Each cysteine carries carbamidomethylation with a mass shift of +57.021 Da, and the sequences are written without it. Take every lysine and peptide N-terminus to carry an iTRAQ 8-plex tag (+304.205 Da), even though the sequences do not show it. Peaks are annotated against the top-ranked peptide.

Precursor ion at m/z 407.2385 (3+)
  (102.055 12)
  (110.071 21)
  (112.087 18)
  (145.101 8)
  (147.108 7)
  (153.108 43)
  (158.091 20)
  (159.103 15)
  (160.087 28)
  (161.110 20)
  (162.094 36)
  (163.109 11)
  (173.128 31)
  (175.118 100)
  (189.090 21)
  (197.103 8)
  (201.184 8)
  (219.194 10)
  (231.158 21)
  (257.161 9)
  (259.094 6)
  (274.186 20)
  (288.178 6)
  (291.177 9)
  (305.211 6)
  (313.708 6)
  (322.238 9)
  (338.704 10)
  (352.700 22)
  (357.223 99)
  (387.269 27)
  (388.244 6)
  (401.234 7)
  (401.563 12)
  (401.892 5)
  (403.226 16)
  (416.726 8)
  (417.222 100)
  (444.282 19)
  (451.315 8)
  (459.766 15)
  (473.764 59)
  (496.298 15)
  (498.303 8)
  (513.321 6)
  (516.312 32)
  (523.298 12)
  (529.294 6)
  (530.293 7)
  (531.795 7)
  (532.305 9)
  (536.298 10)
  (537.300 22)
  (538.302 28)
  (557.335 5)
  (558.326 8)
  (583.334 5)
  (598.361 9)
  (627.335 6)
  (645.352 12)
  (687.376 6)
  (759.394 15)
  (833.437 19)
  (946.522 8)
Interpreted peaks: 175.118 -> y1; 274.186 -> y2; 387.269 -> y3; 516.312 -> y4; 645.352 -> y5; 759.394 -> y6; 231.158 -> b1(2+); 288.178 -> b2(2+); 352.700 -> b3(2+); 833.437 -> b4; 417.222 -> b4(2+); 946.522 -> b5; 473.764 -> b5(2+); 523.298 -> b6(2+); 158.091 -> y1-NH3; 257.161 -> y2-NH3; 498.303 -> y4-H2O; 558.326 -> b2-NH3; 401.234 -> prec-H2O(3+); 401.563 -> prec-NH3(3+); 259.094 -> internal EE; 102.055 -> Imm-E; 112.087 -> Imm-R-NH3; 305.211 -> intact tag; 401.892 -> prec-NH3(3+) 13C
Match: RNEELVR (near certain)
Mods: only the fixed ones; Error: -4.1 ppm; Intensity explained: 48%

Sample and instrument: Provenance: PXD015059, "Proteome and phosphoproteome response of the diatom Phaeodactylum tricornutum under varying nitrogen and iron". Organism: Phaeodactylum tricornutum. The sample: material: cells; fraction: fraction 2. The data come from LTQ Orbitrap Velos.